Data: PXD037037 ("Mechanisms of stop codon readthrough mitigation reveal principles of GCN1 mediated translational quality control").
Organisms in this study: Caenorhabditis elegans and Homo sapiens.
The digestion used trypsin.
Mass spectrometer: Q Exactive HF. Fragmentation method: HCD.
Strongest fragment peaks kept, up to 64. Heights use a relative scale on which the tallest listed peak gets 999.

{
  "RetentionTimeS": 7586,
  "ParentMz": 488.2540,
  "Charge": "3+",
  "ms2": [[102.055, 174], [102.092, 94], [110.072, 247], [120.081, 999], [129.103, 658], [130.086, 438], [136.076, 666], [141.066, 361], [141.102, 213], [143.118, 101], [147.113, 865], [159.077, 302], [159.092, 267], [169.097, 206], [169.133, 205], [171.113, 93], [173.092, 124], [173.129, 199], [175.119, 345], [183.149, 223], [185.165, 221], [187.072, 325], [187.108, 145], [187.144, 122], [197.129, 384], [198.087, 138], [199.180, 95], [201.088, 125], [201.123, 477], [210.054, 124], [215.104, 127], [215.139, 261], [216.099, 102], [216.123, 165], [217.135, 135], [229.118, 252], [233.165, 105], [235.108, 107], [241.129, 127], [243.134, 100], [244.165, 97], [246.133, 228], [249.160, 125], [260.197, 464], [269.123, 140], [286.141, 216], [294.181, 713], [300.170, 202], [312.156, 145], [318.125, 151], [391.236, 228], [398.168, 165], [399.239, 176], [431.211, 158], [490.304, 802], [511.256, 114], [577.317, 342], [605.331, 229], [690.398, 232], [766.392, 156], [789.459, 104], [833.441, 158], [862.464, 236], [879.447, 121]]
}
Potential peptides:
#1 GGTAELTDIDPVFK (99%)
Elemental formula: C65H103N15O23; Precursor mass error: +3.4 ppm; Bond coverage: 7 of 13; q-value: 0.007; From protein: Transthyretin-like family protein (ttr-45, Q2EEM8); Location: 70-83; Taxon: Caenorhabditis elegans; Residues the ladder does not order: G1-T3, A4-T7, D8-I9
Interpreted peaks: 102.055 [imm(E)] | 120.081 [imm(F)] | 129.103 [y1-H2O] | 130.086 [y1-NH3] | 147.113 [y1] | 197.129 [y3(2+)] | 198.087 [b3-H2O] | 216.099 [b3] | 269.123 [b4-H2O] | 294.181 [y2] | 312.156 [internal DPV] | 398.168 [b5-H2O] | 490.304 [y4] | 511.256 [b6-H2O] | 605.331 [y5] | 833.441 [y7]